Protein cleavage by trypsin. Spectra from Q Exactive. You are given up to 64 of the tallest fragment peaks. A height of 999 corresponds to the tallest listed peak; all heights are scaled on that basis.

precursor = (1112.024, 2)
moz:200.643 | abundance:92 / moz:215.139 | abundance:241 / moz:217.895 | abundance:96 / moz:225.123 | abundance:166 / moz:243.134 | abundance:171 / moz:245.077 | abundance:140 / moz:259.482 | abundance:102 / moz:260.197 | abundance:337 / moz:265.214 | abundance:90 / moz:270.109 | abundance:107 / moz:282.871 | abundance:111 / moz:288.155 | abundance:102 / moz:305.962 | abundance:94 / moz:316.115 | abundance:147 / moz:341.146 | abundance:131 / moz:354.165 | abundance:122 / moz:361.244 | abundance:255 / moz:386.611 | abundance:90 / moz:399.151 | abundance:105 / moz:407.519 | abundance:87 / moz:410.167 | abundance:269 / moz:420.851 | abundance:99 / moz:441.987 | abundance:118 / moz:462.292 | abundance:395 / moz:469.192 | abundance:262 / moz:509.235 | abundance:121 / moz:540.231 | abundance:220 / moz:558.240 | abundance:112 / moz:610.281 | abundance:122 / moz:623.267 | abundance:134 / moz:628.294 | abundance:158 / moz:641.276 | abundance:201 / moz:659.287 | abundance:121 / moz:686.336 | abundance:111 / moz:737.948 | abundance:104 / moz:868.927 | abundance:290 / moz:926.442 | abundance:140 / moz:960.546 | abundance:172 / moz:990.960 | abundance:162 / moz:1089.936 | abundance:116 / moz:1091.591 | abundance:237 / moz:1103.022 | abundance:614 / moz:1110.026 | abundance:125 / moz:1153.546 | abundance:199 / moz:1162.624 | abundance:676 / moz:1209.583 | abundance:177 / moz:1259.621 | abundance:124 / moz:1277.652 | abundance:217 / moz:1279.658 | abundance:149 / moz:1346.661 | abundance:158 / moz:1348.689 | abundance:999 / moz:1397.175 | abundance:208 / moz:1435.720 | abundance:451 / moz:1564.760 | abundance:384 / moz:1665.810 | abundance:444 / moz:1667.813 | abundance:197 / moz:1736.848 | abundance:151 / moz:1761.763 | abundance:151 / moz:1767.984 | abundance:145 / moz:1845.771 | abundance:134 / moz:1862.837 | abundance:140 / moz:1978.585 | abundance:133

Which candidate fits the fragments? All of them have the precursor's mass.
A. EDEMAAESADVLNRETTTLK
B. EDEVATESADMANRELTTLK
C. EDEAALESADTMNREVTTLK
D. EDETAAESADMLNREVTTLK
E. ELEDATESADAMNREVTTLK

E, which is ELEDATESADAMNREVTTLK. The counts of b and y ions that match are 6 for A, 6 for B, 8 for C, 7 for D and 19 for E.

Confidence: secure
Marked peaks: a2 at 215.139 | b2-H2O at 225.123 | b2 at 243.134 | internal-ED at 245.077 | y2 at 260.197 | internal-EDA at 316.115 | b3-H2O at 354.165 | y3 at 361.244 | y4 at 462.292 | b4-H2O at 469.192 | b5-H2O at 540.231 | b5 at 558.240 | b6-H2O at 641.276 | b6 at 659.287 | y16++ at 868.927 | y17++ at 926.442 | y8 at 960.546 | y18++ at 990.960 | y9 at 1091.591 | precursor-H2O++ at 1103.022 | y10 at 1162.624 | y11 at 1277.652 | y12 at 1348.689 | y13 at 1435.720 | y14 at 1564.760 | y15 at 1665.810 | y16 at 1736.848 | b16 at 1761.763 | b17-NH3 at 1845.771